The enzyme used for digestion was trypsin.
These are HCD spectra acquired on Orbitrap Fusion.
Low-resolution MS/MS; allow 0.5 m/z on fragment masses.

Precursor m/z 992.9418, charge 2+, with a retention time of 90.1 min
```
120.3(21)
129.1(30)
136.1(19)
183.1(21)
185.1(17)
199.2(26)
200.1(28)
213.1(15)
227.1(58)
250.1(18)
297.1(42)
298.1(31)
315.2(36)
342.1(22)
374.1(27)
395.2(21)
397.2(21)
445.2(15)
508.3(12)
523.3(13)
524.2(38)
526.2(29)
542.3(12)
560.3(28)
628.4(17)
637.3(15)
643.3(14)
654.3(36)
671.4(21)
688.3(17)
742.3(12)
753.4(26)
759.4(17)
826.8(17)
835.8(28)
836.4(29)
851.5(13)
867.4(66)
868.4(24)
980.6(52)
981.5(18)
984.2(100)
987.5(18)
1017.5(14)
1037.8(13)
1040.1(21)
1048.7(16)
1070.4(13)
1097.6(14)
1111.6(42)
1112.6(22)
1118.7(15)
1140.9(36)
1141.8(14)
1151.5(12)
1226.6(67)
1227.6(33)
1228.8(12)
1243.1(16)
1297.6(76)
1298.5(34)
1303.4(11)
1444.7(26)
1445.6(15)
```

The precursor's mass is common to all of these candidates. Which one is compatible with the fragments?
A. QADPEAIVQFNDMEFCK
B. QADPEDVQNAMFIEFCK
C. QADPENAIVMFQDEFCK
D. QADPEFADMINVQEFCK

D: QADPEFADMINVQEFCK. Looking at matched b and y ions, we get 7 for A, 7 for B, 8 for C and 17 for D.

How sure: 0.99
Annotated peaks:
  984.2 precursor-H2O(2+)
  1297.6 y11
  1226.6 y10
  867.4 y7
  980.6 y8
  1111.6 y9
  297.1 b3-H2O
  524.2 b5-NH3
  315.2 b3
  654.3 y5
  1298.5 y11+i
  1227.6 y10+i
  129.1 y1-H2O
  526.2 y4
  200.1 b2
  835.8 y14(2+)
  753.4 y6
  1444.7 y12
  868.4 y7+i
  1112.6 y9+i
  120.3 Imm-F
  395.2 b4-NH3
  183.1 b2-NH3
  671.4 b6-NH3
  397.2 y3
  250.1 y2
  981.5 y8+i
  759.4 b7
  688.3 b6
  1445.6 y12+i
  637.3 y5-NH3
  523.3 b5-H2O
  742.3 b7-NH3
  508.3 y4-H2O